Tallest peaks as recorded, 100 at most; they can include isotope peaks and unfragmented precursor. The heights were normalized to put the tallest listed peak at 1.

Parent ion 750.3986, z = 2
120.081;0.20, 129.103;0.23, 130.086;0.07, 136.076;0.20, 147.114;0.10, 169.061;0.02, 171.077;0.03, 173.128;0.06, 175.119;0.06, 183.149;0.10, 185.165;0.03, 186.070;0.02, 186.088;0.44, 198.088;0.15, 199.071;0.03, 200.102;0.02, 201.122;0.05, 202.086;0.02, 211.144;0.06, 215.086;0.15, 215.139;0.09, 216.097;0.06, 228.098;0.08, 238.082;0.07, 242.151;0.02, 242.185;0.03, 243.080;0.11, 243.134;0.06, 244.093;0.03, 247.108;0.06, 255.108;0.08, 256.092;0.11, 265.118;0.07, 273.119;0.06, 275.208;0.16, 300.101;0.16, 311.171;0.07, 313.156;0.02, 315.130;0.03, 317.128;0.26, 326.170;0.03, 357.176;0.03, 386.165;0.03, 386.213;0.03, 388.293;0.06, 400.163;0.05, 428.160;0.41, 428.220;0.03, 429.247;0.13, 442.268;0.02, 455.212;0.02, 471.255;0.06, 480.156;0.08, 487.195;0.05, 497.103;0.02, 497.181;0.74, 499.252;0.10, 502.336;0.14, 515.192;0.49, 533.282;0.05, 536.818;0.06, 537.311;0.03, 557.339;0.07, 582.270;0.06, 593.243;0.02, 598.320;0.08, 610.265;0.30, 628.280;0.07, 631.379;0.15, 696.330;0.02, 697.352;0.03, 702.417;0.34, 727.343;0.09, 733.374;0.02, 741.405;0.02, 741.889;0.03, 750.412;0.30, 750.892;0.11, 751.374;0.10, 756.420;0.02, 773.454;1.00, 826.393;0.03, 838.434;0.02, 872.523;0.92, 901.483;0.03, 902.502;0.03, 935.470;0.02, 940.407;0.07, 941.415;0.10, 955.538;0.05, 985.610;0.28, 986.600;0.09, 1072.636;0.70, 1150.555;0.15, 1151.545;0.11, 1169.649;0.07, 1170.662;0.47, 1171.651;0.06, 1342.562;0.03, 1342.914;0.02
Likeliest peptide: C(+39.99)VGQSLVAAENIKK (confidence 75%)
Observed mass: 1498.783 Da
Fragment ions: y7 773.454, y8 872.523, b5-H2O 497.181, y10 1072.636, b5 515.192, internal GQ 186.088, b4 428.160, y6 702.417, b6-H2O 610.265, y9 985.610, y1-H2O 129.103, b3 300.101, y2 275.208, internal QS-H2O 198.088, a2 215.086, y5 631.379, y4 502.336, b2 243.080, y1 147.114, b7 727.343, internal GQS-H2O 255.108, b6 628.280, y1-NH3 130.086, internal QS 216.097, internal GQS 273.119, internal SL-CO 173.128, y10^2 536.818, y3 388.293, a5 487.195, a4 400.163, internal SL 201.122, internal AEN 315.130, precursor-NH3^2 741.889, internal AAEN 386.165, internal EN 244.093, internal ENI 357.176, internal IK 242.185, y7-NH3 756.420, internal VAA 242.151, precursor-H2O^2 741.405

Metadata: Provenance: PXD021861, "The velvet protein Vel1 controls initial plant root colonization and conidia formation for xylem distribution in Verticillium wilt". Sample organism: Verticillium dahliae JR2. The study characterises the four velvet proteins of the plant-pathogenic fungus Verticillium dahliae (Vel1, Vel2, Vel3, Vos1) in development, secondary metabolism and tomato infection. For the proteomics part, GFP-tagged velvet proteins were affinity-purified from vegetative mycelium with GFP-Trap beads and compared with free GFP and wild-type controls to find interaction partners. The protease used was trypsin. These spectra were measured on Q Exactive HF. The software merged each recognised isotope cluster into one peak at charge 1.